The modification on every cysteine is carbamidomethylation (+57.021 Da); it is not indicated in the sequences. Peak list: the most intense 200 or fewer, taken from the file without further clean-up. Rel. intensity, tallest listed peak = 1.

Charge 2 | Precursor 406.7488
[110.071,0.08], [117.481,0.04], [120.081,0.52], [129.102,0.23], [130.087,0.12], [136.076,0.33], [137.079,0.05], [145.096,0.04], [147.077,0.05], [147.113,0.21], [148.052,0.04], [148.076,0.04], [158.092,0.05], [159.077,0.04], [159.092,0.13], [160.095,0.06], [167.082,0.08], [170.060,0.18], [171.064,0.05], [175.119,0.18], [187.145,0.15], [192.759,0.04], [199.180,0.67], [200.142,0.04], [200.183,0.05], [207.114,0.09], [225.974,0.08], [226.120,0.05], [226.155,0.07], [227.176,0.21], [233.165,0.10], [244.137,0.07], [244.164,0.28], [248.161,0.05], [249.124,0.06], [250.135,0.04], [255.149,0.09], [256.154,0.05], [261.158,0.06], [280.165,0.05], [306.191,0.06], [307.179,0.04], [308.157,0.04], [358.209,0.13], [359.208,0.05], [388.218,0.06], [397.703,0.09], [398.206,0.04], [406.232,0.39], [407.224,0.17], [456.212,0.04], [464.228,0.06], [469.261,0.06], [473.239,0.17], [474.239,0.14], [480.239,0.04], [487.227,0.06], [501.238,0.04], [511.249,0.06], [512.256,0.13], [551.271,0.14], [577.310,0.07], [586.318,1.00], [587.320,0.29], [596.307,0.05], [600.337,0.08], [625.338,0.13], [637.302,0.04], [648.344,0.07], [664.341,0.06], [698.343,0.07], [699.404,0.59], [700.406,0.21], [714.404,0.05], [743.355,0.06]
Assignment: ILIDNPK
ID confidence: 99%
Lower-ranked matches: none
Modified residues: none
Chemical formula: C37H65N9O11
Neutral mass: 811.483 Da
Order taken from the database: none
Explained peaks: y1 at 147.11 | y2 at 244.16 | y3 at 358.21 | y4 at 473.24 | y5 at 586.32 | y6 at 699.40 | b2 at 227.18 | y1-H2O at 129.10 | y1-NH3 at 130.09 | y2-H2O at 226.16 | y4-NH3 at 456.21 | a2 at 199.18 | a2 13C at 200.18 | y5 13C at 587.32 | y6 13C at 700.41

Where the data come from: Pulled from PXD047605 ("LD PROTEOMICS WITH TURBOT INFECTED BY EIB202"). Organism(s): Scophthalmus maximus. Recorded for this sample: material: liver lipid droplets; time: 48 hours post-injection; treatment: PBS injection (control). Proteolysis was carried out with trypsin. Instrument: Q Exactive HF (fragmentation by HCD).